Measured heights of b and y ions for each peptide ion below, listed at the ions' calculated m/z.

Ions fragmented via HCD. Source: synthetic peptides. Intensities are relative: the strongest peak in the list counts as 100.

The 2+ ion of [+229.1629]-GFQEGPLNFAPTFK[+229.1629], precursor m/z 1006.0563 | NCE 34
287.19 (11) b1
376.28 (54) y1
434.26 (17) b2
523.34 (17) y2
562.32 (20) b3
691.36 (46) b4
721.44 (100) y4
748.38 (26) b5
792.48 (31) y5
939.55 (14) y6
958.52 (17) b7
1053.59 (11) y7
1072.56 (23) b8
1219.63 (14) b9
1290.67 (26) b10
1320.75 (11) y10

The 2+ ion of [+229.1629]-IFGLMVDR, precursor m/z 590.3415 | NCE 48
175.12 (100) y1
290.15 (6) y2
343.25 (27) b1
389.21 (4) y3
490.32 (11) b2
520.25 (3) y4
547.34 (42) b3
633.34 (1) y5
660.43 (26) b4
690.36 (4) y6
791.47 (5) b5
837.43 (6) y7

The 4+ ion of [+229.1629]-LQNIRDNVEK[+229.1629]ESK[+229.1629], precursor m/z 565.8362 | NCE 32
475.31 (100) y4++
539.83 (100) y5++
585.36 (100) b3
646.38 (100) y7++
703.90 (100) y8++

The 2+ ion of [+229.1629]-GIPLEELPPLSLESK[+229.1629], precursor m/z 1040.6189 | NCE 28
287.19 (8) b1
376.28 (5) y1
400.28 (96) b2
463.31 (16) y2
497.33 (2) b3
550.33 (10) y8++
592.35 (8) y3
610.41 (8) b4
705.43 (5) y4
739.46 (14) b5
792.47 (7) y5
840.98 (8) y13++
868.50 (33) b6
897.53 (2) y14++
981.58 (78) b7
1002.60 (11) y7
1078.63 (5) b8
1099.66 (100) y8
1212.74 (14) y9
1288.77 (2) b10
1341.78 (8) y10
1375.80 (2) b11
1470.83 (3) y11
1488.89 (1) b12
1617.93 (3) b13
1680.96 (25) y13

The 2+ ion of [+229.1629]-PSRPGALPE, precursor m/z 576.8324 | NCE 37
148.06 (2) y1
245.11 (100) y2
358.20 (3) y3
362.72 (3) b5++
398.24 (17) b6++
414.26 (3) b2
454.78 (22) b7++
503.31 (10) b8++
570.36 (8) b3
583.31 (6) y6
724.43 (5) b5
739.41 (2) y7
795.47 (13) b6
826.44 (6) y8
908.55 (23) b7

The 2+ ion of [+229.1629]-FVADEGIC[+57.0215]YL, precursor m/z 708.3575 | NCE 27
132.10 (3) y1
295.17 (58) y2
377.24 (2) b1
455.20 (35) y3
476.31 (5) b2
547.34 (8) b3
662.37 (14) b4
791.41 (21) b5
848.44 (67) b6
961.52 (100) b7
1121.55 (61) b8
1284.61 (2) b9

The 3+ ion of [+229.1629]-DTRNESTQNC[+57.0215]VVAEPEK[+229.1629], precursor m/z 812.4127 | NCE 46
301.68 (7) b3++
345.20 (40) b1
358.70 (5) b4++
376.28 (77) y1
423.22 (12) b5++
446.24 (11) b2
466.74 (5) b6++
505.32 (29) y2
517.26 (7) b7++
581.29 (27) b8++
602.37 (100) y3
638.31 (40) b9++
716.39 (2) b4
718.33 (21) b10++
731.41 (10) y4
767.86 (4) b11++
802.45 (12) y5
845.43 (5) b5
860.42 (1) y13++
901.52 (6) y6
1033.51 (5) b7
1161.57 (5) b8
1275.61 (7) b9

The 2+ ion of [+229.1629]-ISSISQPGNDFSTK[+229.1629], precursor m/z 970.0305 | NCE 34
343.25 (76) b1
376.28 (47) y1
430.29 (35) b2
477.32 (29) y2
517.32 (58) b3
547.79 (8) y8++
564.36 (30) y3
630.40 (46) b4
711.42 (58) y4
717.43 (39) b5
826.45 (12) y5
845.49 (73) b6
940.49 (7) y6
942.55 (1) b7
997.52 (8) y7
999.57 (2) b8
1094.57 (100) y8
1113.61 (4) b9
1222.63 (4) y9
1228.64 (15) b10
1309.66 (20) y10
1375.71 (2) b11
1422.74 (3) y11
1462.74 (1) b12
1509.77 (2) y12
1596.81 (3) y13

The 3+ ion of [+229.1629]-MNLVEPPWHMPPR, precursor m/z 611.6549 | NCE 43
159.09 (13) Imm-W
175.12 (27) y1
272.17 (8) y2
319.17 (9) y5++
361.21 (19) b1
369.22 (56) y3
412.21 (3) y6++
460.73 (5) y7++
475.25 (95) b2
500.26 (36) y4
509.26 (6) y8++
588.34 (100) b3
637.32 (30) y5
687.41 (43) b4
816.45 (40) b5
823.40 (13) y6
913.50 (2) b6
920.46 (17) y7
1017.51 (10) y8
1146.55 (1) y9

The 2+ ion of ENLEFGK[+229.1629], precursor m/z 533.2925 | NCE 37
244.09 (58) b2
357.18 (12) b3
376.28 (19) y1
433.30 (100) y2
486.22 (1) b4
580.37 (100) y3
709.41 (34) y4
822.49 (7) y5

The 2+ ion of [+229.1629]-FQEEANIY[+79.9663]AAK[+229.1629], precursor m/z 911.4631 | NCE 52
376.28 (33) y1
377.24 (100) b1
447.31 (19) y2
505.30 (70) b2
518.35 (10) y3
634.34 (43) b3
763.38 (43) b4
834.42 (18) b5
948.46 (16) b6

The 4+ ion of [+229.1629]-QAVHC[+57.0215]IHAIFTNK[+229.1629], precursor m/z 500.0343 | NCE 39
120.08 (53) Imm-F
296.19 (2) y3++
333.20 (16) b4++
358.23 (11) b1
359.19 (53) b7+++
376.28 (56) y1
382.87 (12) b8+++
413.22 (65) b5++
420.57 (1) b9+++
429.27 (23) b2
469.76 (41) b6++
490.32 (60) y2
528.33 (25) b3
538.29 (100) b7++
573.81 (49) b8++
591.37 (45) y3
630.35 (8) b9++
665.39 (12) b4
738.43 (23) y4
825.42 (11) b5
851.52 (2) y5
922.56 (1) y6
938.51 (14) b6

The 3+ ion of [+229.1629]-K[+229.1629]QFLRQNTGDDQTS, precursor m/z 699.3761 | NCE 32
106.05 (5) y1
207.10 (30) y2
294.22 (8) b1++
358.25 (5) b2++
431.78 (8) b3++
488.32 (5) b4++
566.37 (5) b5++
687.42 (10) b7++
737.95 (5) b8++
766.46 (8) b9++
823.97 (28) b10++
881.49 (100) b11++
945.52 (53) b12++